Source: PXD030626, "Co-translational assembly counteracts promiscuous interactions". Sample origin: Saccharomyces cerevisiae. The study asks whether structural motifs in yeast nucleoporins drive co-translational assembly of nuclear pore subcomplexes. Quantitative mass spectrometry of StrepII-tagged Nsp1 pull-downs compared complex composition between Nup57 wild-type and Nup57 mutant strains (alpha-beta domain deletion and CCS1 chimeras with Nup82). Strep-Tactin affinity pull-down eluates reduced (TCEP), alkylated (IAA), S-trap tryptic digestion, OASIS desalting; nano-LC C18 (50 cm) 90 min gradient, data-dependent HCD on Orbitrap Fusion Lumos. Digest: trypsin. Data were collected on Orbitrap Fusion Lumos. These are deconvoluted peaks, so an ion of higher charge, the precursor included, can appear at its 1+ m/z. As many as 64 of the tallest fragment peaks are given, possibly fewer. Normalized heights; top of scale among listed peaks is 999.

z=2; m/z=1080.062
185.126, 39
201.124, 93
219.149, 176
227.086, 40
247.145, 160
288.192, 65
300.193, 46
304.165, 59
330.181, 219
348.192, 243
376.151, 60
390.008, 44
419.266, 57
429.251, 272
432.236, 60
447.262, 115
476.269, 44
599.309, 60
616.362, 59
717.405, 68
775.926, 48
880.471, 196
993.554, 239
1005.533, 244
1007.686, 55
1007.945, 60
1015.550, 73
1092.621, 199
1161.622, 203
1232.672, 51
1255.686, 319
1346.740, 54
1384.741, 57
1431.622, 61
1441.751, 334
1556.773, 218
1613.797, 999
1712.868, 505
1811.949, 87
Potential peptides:
1. FVTVVGDGEYVIYTALAWR, near certain
Elemental formula: C103H151N23O28; Explained intensity: 79%; Backbone bonds with an ion: 14 of 18; From protein: Coatomer subunit beta' (SEC27, P41811); Protein positions: 370-388; Species: Saccharomyces cerevisiae; Order taken from the database: F1-V2, A15-L16, A17-R19
Peak assignments: 201.12 is int(VT), 219.15 is a2, 247.15 is b2, 300.19 is int(VTV), 330.18 is b3-H2O, 348.19 is b3, 419.27 is a4, 429.25 is b4-H2O, 432.24 is y3, 447.26 is b4, 616.36 is y5, 717.41 is y6, 880.47 is y7, 993.55 is y8, 1092.62 is y9, 1255.69 is y10, 1384.74 is y11, 1441.75 is y12, 1556.77 is y13, 1613.80 is y14, 1712.87 is y15, 1811.95 is y16